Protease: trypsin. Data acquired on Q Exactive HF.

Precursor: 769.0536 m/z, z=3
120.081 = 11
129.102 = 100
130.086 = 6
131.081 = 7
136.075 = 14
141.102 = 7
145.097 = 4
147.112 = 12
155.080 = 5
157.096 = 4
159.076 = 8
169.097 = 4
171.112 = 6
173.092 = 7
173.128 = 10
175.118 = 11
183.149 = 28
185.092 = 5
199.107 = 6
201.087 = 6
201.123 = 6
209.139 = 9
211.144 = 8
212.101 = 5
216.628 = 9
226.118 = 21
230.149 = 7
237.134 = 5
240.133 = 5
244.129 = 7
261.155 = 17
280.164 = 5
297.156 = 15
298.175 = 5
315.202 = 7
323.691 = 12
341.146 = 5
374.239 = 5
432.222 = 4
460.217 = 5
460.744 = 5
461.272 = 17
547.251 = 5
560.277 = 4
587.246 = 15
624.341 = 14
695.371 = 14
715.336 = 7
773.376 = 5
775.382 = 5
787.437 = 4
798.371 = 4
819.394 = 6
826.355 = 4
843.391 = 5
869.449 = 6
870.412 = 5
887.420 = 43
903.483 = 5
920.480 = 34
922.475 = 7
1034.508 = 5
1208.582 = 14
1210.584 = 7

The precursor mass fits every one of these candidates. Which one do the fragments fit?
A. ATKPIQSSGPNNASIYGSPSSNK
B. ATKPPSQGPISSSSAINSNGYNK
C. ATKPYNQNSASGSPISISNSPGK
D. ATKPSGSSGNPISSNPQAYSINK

D

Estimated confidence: confident
Marked peaks: {"y1": 147.112, "y2": 261.155, "y2++": 131.081, "y3": 374.239, "y4": 461.272, "y6": 695.371, "y8": 920.480, "y8++": 460.744, "y11": 1208.582, "b2": 173.092, "b9": 773.376, "b10": 887.420, "y1-H2O": 129.102, "y1-NH3": 130.086, "y2-NH3": 244.129, "b2-H2O": 155.080, "a2": 145.097, "internal PIS-H2O": 280.164, "internal PQA": 297.156, "internal PIS": 298.175, "internal PQAY": 460.217, "internal PQAYS": 547.251, "imm Y": 136.075}